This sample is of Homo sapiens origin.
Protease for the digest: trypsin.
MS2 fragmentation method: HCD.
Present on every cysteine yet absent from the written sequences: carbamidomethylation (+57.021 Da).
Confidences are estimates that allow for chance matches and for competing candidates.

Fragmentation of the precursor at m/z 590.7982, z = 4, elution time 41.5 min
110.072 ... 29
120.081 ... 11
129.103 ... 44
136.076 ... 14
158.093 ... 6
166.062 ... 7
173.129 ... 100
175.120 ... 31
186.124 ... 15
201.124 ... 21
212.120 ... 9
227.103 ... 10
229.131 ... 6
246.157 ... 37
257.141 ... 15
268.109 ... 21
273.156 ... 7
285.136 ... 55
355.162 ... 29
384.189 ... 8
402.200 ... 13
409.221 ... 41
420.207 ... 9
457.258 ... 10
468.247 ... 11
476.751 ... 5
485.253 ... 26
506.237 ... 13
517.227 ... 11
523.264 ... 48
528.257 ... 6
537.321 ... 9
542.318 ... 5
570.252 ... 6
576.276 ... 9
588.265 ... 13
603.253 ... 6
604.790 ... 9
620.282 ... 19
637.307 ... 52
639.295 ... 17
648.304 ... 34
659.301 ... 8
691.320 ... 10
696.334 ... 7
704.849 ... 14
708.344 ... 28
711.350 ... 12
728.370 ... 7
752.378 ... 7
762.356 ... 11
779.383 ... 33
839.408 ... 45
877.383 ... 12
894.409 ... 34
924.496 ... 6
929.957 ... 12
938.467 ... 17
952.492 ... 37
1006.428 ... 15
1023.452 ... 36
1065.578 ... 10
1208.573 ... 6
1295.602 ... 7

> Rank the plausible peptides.
1. SLFHPEQLLSGKEDAANNYAR, probability 0.99

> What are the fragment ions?
imm H (110.072), imm F (120.081), imm Y (136.076), y1-NH3 (158.093), a2 (173.129), y1 (175.120), int GK (186.124), b2 (201.124), int PE (227.103), y2-NH3 (229.131), y2 (246.157), int FH-CO (257.141), int SGK (273.156), int FH (285.136), int PEQ (355.162), int SGKE (402.200), y3 (409.221), b7++ (420.207), a4 (457.258), int PEQL (468.247), b8++ (476.751), b4 (485.253), y4-NH3 (506.237), y4 (523.264), y10++ (576.276), y11++ (604.790), y5-NH3 (620.282), y5 (637.307), y12-H2O++ (639.295), y12++ (648.304), y6-NH3 (691.320), y13-NH3++ (696.334), y13++ (704.849), y6 (708.344), b6 (711.350), y14-H2O++ (752.378), y7-NH3 (762.356), y7 (779.383), b7 (839.408), y8-NH3 (877.383), y8 (894.409), a8 (924.496), y17-NH3++ (929.957), y17++ (938.467), b8 (952.492), y9-NH3 (1006.428), y9 (1023.452), b9 (1065.578), y11 (1208.573), y12 (1295.602)

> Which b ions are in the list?
b2, b4, b6, b7, b8 and b9.

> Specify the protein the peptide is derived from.
Tubulin alpha chain-like 3 (TUBAL3, A6NHL2), residues 92 to 112.

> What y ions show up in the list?
y1, y2, y3, y4, y5, y6, y7, y8, y9, y10, y11, y12, y13 and y17.